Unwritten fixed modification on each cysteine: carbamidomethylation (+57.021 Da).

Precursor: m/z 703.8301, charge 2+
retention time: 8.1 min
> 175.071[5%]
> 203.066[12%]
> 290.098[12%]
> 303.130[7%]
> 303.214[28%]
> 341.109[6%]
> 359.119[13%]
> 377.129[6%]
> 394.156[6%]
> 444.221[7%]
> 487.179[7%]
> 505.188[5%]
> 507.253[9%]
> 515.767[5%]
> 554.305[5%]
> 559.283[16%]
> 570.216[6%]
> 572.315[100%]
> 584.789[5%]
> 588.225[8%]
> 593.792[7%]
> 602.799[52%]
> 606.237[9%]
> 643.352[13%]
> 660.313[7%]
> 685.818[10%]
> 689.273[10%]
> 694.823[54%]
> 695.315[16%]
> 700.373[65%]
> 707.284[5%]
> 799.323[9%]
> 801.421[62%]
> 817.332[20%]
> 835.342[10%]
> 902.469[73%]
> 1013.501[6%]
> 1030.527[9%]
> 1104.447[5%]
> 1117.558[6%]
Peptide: SDSSQTTGAPGDRK, probability 99%
Modifications: none
Formula: C54H91N19O25
Theoretical neutral mass: 1405.6433 Da
Precursor mass error: +1.6 ppm
Backbone bonds with an ion: 10 of 13
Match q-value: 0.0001
Stretches of unproven order: P10-D12, R13-K14
Ions assigned:
mz,ion
572.315,y5
902.469,y9
700.373,y7
801.421,y8
694.823,precursor-H2O++
602.799,y12++
303.214,y2
817.332,b9-H2O
695.315,precursor-NH3++
559.283,y11++
359.119,b4-H2O
643.352,y6
290.098,b3
203.066,b2
835.342,b9
689.273,b7-H2O
507.253,y10-NH3++
1030.527,y10
606.237,b6
588.225,b6-H2O
593.792,y12-H2O++
303.130,int. SSQ
660.313,y13++
487.179,b5-H2O
1013.501,y10-NH3
377.129,b4
1117.558,y11
505.188,b5
707.284,b7
515.767,y10++
175.071,a2
1104.447,b12
554.305,y5-H2O

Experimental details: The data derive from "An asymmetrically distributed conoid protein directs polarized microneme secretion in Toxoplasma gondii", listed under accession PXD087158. Organism(s): Toxoplasma gondii ME49. Proximity-labelling proteomics in Toxoplasma gondii to map protein neighbourhoods of the inner conoid. CF5-TurboID samples were compared with cytosolic TurboID controls, and N- and C-terminal ICAT TurboID fusions were compared with matching controls, with two to three biological replicates each. Recorded for this sample: extract: streptavidin enrichment of biotinylated proteins, in-gel tryptic digest. The peptides come from proteins digested with trypsin.